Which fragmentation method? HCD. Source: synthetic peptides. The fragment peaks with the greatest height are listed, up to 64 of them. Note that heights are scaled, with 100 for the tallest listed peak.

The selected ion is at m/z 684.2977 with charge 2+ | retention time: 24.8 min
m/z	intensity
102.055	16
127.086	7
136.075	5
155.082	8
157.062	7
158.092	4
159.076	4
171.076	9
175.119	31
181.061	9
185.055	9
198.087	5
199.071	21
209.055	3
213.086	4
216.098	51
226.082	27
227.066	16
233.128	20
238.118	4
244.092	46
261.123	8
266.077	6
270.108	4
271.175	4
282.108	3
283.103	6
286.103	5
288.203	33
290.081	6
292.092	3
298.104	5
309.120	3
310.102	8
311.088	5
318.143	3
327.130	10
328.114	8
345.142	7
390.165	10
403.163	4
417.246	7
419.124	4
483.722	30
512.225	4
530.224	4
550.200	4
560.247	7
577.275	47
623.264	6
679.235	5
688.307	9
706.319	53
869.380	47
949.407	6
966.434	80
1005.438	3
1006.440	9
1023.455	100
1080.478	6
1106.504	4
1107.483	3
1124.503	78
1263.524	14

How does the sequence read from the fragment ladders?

Since the precursor at m/z 684.2977 has charge 2+, its neutral mass is 1366.581 Da.

y ladder (C-terminus first), start = water + proton (19.018):
y1 175.119: +156.101 = R
y2 288.203: +113.084 = L/I
y3 417.246: +129.043 = E
y4 577.275: +160.029 = C(+57.02)
y5 706.319: +129.044 = E
y6 869.380: +163.061 = Y
y7 966.434: +97.054 = P
y8 1023.455: +57.021 = G
y9 1124.503: +101.048 = T
How far from the last y ion to MH+? 243.09 = a gap that could be D + Q, or E + N, or G + W

b series from the N-terminal end, starting value H+ (1.007):
b2 244.092: +243.085 = a gap that could be D + Q, or E + N, or G + W
b3 345.142: +101.050 = T

Together the steps give (243.085 Da)TGPYEC(cam)ELR, with each open stretch written as its mass. Any L could be I.

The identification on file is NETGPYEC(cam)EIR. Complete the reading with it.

The gap of 243.085 is NE, calculated 243.086.
Peptide mass: 1366.582 Da (calculated).

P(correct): 99%
Peak annotations: 102.06 immonium E, 127.09 internal GP-28, 136.08 immonium Y, 155.08 internal GP, 158.09 y1-17, 159.08 internal TG, 175.12 y1, 216.10 a2, 226.08 b2-18, 227.07 b2-17, 233.13 internal PY-28, 244.09 b2, 261.12 internal PY, 271.18 y2-17, 288.20 y2, 290.08 internal EC(cam), 318.14 internal GPY, 327.13 b3-18, 328.11 b3-17, 345.14 b3, 390.17 internal PYE, 403.16 internal C(cam)EI, 417.25 y3, 419.12 internal EC(cam)E, 483.72 y7^2, 550.20 internal PYEC(cam), 560.25 y4-17, 577.28 y4, 679.24 internal PYEC(cam)E, 688.31 y5-18, 706.32 y5, 869.38 y6, 949.41 y7-17, 966.43 y7, 1005.44 y8-18, 1023.46 y8, 1107.48 y9-17, 1124.50 y9